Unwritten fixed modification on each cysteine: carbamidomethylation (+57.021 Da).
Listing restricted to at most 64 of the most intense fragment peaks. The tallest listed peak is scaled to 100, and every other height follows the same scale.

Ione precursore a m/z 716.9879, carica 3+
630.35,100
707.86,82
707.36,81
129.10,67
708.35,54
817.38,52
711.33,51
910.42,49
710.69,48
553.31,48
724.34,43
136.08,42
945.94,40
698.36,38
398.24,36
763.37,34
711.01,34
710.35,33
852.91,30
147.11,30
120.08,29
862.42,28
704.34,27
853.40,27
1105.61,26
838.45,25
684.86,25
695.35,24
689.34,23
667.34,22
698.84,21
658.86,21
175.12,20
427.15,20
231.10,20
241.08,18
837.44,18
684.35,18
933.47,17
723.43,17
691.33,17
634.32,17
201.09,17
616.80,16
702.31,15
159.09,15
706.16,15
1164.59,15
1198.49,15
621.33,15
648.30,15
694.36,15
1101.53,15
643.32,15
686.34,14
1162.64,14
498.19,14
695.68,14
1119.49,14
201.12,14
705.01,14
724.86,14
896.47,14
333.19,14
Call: EEADAWNRDEAVEEATWK - confident, 99%
PTMs: none
Molecular formula: C92H133N25O35
Theoretical neutral mass: 2147.9396 Da
Precursor error: +1.1 ppm
Share of listed intensity explained: 29%
Backbone bonds with an ion: 11 of 17
Measured neutral mass: 2147.942 Da
Marked peaks: 129.10 -> y1-H2O, 817.38 -> y13 2+, 910.42 -> y15 2+, 724.34 -> y12 2+, 945.94 -> y16 2+, 763.37 -> y6, 852.91 -> y14 2+, 147.11 -> y1, 862.42 -> y7, 427.15 -> b4-H2O, 231.10 -> a2, 241.08 -> b2-H2O, 933.47 -> y8, 634.32 -> y5, 159.09 -> imm(W), 1198.49 -> b10-H2O, 498.19 -> b5-H2O, 333.19 -> y2

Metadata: Experimental condition: run type: standard. For these spectra the fragmentation method was HCD. Material: synthetic peptides.